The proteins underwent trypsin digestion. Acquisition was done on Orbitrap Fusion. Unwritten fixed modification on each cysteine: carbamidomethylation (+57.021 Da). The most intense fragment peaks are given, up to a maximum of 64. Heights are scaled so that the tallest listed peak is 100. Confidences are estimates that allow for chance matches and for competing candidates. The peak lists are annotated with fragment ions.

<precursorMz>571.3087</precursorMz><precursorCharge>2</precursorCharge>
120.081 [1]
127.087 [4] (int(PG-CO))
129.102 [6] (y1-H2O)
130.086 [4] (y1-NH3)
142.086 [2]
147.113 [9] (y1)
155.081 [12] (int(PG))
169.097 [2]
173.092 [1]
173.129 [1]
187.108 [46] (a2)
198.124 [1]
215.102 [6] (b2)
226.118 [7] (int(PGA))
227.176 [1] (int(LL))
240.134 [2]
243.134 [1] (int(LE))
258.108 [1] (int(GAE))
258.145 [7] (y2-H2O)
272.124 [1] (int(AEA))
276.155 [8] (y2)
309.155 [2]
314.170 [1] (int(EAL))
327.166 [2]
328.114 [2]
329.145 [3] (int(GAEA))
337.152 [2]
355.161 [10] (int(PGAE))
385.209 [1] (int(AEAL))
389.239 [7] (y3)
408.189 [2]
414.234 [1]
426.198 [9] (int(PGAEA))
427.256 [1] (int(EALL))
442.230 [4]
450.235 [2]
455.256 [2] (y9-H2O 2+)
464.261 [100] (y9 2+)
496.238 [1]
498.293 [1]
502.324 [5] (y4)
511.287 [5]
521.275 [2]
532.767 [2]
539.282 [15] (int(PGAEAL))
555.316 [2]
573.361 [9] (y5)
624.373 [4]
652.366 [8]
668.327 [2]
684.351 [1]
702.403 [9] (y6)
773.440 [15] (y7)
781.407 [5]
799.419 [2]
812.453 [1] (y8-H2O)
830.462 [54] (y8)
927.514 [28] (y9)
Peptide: DVPGAEALLEK
Confidence in the match: 99%
Alternatives: -
Formula: C50H84N12O18
Monoisotopic mass: 1140.6027 Da
Matched intensity: 86%
Bond coverage: 9 of 10
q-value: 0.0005
Order not shown by the fragments: D1-V2